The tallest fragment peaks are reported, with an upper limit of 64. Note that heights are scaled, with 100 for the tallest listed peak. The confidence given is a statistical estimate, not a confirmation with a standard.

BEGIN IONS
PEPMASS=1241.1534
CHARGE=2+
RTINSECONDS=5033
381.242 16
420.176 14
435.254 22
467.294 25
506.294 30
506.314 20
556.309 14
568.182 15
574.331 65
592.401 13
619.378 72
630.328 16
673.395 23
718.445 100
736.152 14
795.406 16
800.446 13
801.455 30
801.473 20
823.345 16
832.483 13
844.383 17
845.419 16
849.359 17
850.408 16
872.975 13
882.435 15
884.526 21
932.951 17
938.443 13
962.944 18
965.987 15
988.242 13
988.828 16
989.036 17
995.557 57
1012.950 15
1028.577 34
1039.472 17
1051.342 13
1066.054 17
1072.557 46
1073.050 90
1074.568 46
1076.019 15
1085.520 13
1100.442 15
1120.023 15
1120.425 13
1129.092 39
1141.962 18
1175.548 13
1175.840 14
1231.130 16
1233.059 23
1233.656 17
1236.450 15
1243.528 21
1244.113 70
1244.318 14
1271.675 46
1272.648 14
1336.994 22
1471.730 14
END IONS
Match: [Gln->pyro-Glu]-QLIPALVNYSQGGEVQQVSQAIR
Match confidence: confident
Modified residues: cyclisation to pyroglutamate on the N-terminus; Calculated monoisotopic mass: 2480.3023 Da; Precursor error: -4.1 ppm; Protein match: Vacuolar protein sorting-associated protein 18 homolog (VPS18, Q9P253); Residues: 625-647; Order not shown by the fragments: Q1-L2, S10-Q11, G12-E14, V15-Q16, S19-R23
Matched peaks:
574.33 → y5+
673.40 → y6+
801.46 → y7+
1028.58 → y9+
1271.68 → y12+
882.44 → y16++
1072.56 → y20++
1129.09 → y21++
435.25 → b4+
506.29 → b5+
619.38 → b6+
718.45 → b7+
832.48 → b8+
995.56 → b9+
556.31 → y5-H2O+
1073.05 → y20++ isotope

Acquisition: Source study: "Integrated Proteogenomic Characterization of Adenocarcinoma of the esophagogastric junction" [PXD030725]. Sample source (organism): Homo sapiens. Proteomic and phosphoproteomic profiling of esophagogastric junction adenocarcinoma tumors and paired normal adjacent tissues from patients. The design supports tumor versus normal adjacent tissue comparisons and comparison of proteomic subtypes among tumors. Protease: trypsin. These spectra were measured on autoflex.